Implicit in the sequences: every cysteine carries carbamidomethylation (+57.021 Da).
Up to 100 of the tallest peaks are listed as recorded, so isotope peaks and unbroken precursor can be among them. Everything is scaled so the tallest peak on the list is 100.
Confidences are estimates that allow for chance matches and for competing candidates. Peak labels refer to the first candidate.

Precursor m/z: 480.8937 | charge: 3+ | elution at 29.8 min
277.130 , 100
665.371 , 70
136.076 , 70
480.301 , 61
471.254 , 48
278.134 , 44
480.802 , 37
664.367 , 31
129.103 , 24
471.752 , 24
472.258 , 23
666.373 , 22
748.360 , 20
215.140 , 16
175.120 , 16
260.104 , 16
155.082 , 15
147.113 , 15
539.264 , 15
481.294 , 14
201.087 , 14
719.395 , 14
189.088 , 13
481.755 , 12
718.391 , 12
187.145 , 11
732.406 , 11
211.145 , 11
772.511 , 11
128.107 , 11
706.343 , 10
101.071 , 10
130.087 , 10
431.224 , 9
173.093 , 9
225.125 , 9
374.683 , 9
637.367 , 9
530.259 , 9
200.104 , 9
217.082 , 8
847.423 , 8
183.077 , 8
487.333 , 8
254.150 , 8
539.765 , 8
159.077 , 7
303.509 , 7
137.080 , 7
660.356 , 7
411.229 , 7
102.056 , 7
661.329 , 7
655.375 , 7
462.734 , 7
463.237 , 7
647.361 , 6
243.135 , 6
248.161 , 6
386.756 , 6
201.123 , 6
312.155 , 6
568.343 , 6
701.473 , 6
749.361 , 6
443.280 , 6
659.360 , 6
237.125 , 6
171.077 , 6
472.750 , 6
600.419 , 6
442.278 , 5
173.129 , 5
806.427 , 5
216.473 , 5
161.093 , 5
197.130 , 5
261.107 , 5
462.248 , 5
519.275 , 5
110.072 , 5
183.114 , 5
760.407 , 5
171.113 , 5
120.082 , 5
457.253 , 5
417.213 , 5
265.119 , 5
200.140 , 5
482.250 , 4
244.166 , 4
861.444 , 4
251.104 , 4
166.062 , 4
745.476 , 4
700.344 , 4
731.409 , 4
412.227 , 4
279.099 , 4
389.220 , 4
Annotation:
m/z 175.12: y1 +R
m/z 661.33: y5
m/z 748.36: y6 +S
m/z 374.68: y6++
m/z 861.44: y7 +L
m/z 431.22: y7++
m/z 539.26: y9++ +DT
m/z 201.09: b2 +EA
m/z 530.26: y9-H2O++
m/z 183.08: b2-H2O
m/z 102.06: a1
m/z 173.09: a2
m/z 101.07: immonium Q
m/z 136.08: immonium Y
m/z 137.08: immonium Y 13C
m/z 539.77: y9++ 13C
m/z 749.36: y6 13C
ID: EAYDTLSDDQKR [0.99]
Modifications: none
Monoisotopic mass: 1439.6529 Da
Mass error: +4.4 ppm
Intensity explained: 18%
Protein match: Chaperone protein DnaJ (dnaJ, A0ABT6TK62)
Position in protein: 52-63

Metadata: The sample was prepared from Cohnella sp. Recorded for this sample: strain: 56 VKM B-36720; genome: JAZDQE000000000; material: culture supernatant (secretome); extract: in-gel tryptic digest. The peptides come from proteins digested with trypsin. Peptides were fragmented with HCD and the spectra were recorded on Q Exactive HF.